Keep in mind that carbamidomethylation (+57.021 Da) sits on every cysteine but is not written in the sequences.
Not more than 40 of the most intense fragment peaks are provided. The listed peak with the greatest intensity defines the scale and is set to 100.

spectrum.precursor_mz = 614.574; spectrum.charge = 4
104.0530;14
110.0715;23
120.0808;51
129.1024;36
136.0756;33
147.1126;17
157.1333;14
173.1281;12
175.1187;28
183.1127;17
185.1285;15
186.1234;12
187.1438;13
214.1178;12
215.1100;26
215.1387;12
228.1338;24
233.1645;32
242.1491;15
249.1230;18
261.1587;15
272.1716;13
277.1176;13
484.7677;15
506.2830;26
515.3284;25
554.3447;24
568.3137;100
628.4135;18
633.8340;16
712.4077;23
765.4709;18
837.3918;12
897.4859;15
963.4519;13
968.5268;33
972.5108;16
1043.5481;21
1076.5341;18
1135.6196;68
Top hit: INAVAHACPAALMPGSEHLALK(+27.99)R, 35%
Fragment assignments: imm M at 104.0530; imm H at 110.0715; y1+ at 175.1187; b2+ at 228.1338; int(AVA) at 242.1491; y4+ at 515.3284; y10++ at 568.3137; y5+ at 628.4135; y11++ at 633.8340; y6+ at 765.4709; b11+ at 1076.5341; y10+ at 1135.6196

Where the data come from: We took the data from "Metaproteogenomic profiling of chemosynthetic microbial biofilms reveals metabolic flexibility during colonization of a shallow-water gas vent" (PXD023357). Enzyme: trypsin.